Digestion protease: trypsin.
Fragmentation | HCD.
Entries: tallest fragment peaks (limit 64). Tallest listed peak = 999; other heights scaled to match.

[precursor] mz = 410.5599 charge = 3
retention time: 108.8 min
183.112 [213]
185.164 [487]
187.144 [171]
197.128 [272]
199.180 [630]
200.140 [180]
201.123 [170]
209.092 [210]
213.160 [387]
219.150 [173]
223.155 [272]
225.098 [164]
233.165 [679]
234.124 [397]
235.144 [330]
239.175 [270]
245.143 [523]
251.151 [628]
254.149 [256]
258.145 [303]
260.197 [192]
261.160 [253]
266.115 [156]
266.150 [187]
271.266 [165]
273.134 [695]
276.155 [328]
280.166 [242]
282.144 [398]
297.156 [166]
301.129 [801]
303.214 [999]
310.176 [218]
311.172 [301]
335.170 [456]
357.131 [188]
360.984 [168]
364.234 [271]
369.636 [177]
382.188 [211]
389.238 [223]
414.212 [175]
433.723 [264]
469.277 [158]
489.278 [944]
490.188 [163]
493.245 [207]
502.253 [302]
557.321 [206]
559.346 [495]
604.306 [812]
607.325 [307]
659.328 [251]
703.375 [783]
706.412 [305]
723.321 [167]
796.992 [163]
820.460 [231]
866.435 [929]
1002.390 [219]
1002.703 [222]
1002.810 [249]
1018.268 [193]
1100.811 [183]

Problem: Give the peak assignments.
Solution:
* 303.214 = y2 +KR
* 489.278 = y4 +GE
* 245.143 = y4^2+
* 604.306 = y5 +D
* 703.375 = y6 +V
* 866.435 = y7 +Y
* 433.723 = y7^2+
* 502.253 = y8^2+ +H
* 335.170 = y8^3+
* 364.234 = b3 +LLH
* 493.245 = y8-18^2+
* 199.180 = a2
* 414.212 = int. LHY

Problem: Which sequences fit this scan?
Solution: LLHYVDGEKR [confident, 99%]